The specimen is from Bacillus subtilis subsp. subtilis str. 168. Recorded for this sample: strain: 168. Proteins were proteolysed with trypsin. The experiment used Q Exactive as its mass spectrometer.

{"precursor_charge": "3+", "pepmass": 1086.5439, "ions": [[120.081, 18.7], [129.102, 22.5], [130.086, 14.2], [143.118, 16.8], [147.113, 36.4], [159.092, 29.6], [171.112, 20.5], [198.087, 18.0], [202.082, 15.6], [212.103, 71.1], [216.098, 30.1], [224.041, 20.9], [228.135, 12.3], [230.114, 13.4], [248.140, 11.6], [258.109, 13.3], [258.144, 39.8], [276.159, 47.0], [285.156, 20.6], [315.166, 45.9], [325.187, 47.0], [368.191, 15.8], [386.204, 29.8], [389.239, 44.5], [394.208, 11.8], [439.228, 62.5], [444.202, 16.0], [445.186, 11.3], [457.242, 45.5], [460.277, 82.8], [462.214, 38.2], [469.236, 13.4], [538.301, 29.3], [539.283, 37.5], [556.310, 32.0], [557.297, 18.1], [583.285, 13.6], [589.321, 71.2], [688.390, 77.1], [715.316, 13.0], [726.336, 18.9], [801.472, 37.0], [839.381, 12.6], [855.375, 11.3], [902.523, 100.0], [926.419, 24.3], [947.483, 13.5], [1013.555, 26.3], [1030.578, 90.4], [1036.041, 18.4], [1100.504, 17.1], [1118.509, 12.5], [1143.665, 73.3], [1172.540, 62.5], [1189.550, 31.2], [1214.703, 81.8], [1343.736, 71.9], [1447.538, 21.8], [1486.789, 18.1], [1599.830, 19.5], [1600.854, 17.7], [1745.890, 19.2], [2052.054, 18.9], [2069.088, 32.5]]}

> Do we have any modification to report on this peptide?
Yes, the peptide carries methylation on E20.

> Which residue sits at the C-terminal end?
That is lysine (K).

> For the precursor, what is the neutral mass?
In daltons, 3256.610, from (m/z − 1.00728) × 3.

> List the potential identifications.
GLNTAVGDEGGFAPNLGSNE(+14.02)EALQTIVEAIEK
Match confidence: 85%
Competing matches: GLNTAVGDEGGFAPNLGSNEE(+14.02)ALQTIVEAIEK (5%)

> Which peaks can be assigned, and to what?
{"y1": 147.11, "y2": 276.16, "y3": 389.24, "y4": 460.28, "y5": 589.32, "y6": 688.39, "y7": 801.47, "y8": 902.52, "y9": 1030.58, "y10": 1143.67, "y11": 1214.70, "y12": 1343.74, "y13": 1486.79, "y14": 1600.85, "y19": 2069.09, "b2": 171.11, "b3": 285.16, "b4": 386.20, "b5": 457.24, "b6": 556.31, "b12": 1118.51, "b13": 1189.55, "y1-H2O": 129.10, "y1-NH3": 130.09, "y2-H2O": 258.14, "y9-NH3": 1013.56, "y19-NH3": 2052.05, "b4-H2O": 368.19, "b5-H2O": 439.23, "b6-H2O": 538.30, "b6-NH3": 539.28, "b12-H2O": 1100.50, "a2": 143.12, "int NT-H2O": 198.09, "int SN": 202.08, "int PN": 212.10, "int NT": 216.10, "int LN": 228.14, "int QT": 230.11, "int NE(+14.02)": 258.11, "int PNL": 325.19, "int PNLGSN": 583.29, "imm F": 120.08}

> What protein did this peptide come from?
Enolase (eno, P37869), residues 197 to 228.

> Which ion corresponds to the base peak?
The peak at m/z 902.523 comes from y8, that is, the last 8 residues (TIVEAIEK), charge 1+.

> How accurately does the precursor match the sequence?
Theoretical m/z = 1086.5439, thus error = 0.0 ppm.

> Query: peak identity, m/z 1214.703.
Peak at m/z 1214.703, assigned y11: the last 11 residues (ALQTIVEAIEK), charge 1+.